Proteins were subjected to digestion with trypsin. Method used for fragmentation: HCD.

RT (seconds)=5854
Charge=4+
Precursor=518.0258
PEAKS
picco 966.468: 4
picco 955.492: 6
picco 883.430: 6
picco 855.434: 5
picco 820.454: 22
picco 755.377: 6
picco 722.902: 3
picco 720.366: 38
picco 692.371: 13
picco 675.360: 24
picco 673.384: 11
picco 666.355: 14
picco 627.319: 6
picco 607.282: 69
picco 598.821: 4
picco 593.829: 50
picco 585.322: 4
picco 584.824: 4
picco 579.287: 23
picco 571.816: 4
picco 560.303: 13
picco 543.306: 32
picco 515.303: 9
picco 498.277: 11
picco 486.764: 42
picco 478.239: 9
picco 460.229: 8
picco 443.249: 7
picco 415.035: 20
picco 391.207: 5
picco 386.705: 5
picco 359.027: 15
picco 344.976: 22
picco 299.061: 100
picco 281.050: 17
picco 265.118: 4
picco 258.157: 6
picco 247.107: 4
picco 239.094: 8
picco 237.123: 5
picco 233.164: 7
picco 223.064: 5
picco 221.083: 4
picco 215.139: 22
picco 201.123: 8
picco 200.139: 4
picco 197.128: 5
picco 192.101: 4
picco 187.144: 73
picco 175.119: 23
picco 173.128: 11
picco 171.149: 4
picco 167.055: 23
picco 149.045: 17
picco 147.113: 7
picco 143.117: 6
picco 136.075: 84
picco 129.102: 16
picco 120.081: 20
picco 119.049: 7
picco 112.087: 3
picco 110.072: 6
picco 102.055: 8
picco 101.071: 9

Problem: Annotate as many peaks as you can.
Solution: [(101.07, "imm. Q"), (102.06, "imm. E"), (112.09, "imm. R-NH3"), (120.08, "imm. F"), (136.08, "imm. Y"), (173.13, "int LS-CO"), (175.12, "y1"), (187.14, "int TL-CO"), (197.13, "int TL-H2O"), (201.12, "int LS"), (215.14, "int TL"), (237.12, "int YT-CO"), (247.11, "int YT-H2O"), (258.16, "y4++"), (265.12, "int YT"), (386.71, "y6++"), (391.21, "b3"), (443.25, "y7++"), (460.23, "b4-H2O"), (478.24, "b4"), (486.76, "y8++"), (498.28, "y4-NH3"), (515.30, "y4"), (543.31, "y9++"), (579.29, "a5"), (584.82, "y10-H2O++"), (585.32, "y10-NH3++"), (593.83, "y10++"), (607.28, "b5"), (627.32, "y5-NH3"), (666.36, "y11-H2O++"), (675.36, "y11++"), (692.37, "a6"), (720.37, "b6"), (722.90, "y12-H2O++"), (755.38, "y6-NH3"), (855.43, "a7"), (883.43, "b7"), (955.49, "y8-NH3"), (966.47, "b8-H2O")]

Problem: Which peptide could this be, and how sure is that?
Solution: {"RSFSELYTLSLQEPSRR": "almost certain, 99%"}

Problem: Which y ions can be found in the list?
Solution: y1, y4, y6, y7, y8, y9, y10 and y11.

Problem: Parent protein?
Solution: Signal-induced proliferation-associated protein 1 (SIPA1, Q96FS4), residues 769 to 785.

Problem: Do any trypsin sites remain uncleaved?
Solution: Yes: after R1 and R16 (2 in all).

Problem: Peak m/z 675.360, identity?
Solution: m/z 675.360, ion y11++, the last 11 residues (YTLSLQEPSRR), charge 2+.